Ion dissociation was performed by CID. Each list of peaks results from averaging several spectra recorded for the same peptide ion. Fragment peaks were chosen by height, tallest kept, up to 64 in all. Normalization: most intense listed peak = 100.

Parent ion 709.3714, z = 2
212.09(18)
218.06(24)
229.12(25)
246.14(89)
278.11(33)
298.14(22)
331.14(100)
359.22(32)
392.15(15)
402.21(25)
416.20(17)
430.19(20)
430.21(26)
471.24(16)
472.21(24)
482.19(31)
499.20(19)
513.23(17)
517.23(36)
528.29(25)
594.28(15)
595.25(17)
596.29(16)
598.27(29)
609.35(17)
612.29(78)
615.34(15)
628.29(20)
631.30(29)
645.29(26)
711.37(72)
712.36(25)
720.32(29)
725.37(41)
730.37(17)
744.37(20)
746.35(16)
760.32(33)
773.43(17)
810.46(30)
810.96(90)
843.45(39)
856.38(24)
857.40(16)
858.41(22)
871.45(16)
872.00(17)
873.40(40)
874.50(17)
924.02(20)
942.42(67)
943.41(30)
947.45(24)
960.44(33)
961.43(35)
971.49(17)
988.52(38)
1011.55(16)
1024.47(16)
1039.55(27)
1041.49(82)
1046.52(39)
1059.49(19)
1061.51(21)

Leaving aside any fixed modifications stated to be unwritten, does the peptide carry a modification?
Yes, this peptide has carbamidomethylation on C2.

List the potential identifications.
* GC[Carbamidomethyl]IVSQDLSVINL, 99%

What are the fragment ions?
218.06 [b2+], 229.12 [y2-NH3+], 246.14 [y2+], 331.14 [b3+], 359.22 [y3+], 402.21 [a4+], 430.19 [int(VSQD)], 430.21 [b4+], 517.23 [b5+], 528.29 [y5-NH3+], 645.29 [b6+], 760.32 [b7+], 773.43 [y7+], 856.38 [b8-NH3+], 873.40 [b8+], 942.42 [b9-H2O+], 943.41 [b9-NH3+], 960.44 [b9+], 961.43 [b9+ 13C], 971.49 [y9-NH3+], 988.52 [y9+], 1041.49 [b10-H2O+], 1059.49 [b10+]

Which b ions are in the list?
b2, b3, b4, b5, b6, b7, b8, b9 and b10.